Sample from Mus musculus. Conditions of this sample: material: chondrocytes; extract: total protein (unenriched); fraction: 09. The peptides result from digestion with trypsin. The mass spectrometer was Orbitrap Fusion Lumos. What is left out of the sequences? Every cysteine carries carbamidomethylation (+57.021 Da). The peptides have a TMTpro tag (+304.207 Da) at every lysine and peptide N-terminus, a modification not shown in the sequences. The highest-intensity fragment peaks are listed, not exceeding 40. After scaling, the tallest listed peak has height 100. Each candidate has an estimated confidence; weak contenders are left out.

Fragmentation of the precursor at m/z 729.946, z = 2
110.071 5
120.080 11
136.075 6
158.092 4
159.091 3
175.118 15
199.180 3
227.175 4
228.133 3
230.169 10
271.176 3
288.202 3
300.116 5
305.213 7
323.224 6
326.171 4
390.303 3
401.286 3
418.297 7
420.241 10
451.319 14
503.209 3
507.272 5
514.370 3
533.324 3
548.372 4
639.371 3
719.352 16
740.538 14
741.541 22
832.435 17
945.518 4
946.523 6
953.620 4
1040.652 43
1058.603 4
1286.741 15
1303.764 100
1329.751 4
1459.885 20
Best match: DSPDLLLLLR - near certain, 99%
Elemental formula: C60[13C]7H116N14[15N]2O19
Calculated monoisotopic mass: 1457.8778 Da
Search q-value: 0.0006
Taxon: Mus musculus
Measured neutral mass: 1457.877 Da
Order not shown by the fragments: P3-D4
Marked peaks: {"158.092": "y1-NH3", "175.118": "y1", "271.176": "y2-NH3", "288.202": "y2", "300.116": "internal-SPD", "305.213": "intact tag", "326.171": "internal-PDL", "401.286": "y3", "420.241": "b1", "507.272": "b2", "514.370": "y4", "719.352": "b4", "740.538": "y6", "832.435": "b5", "945.518": "b6", "1058.603": "b7"}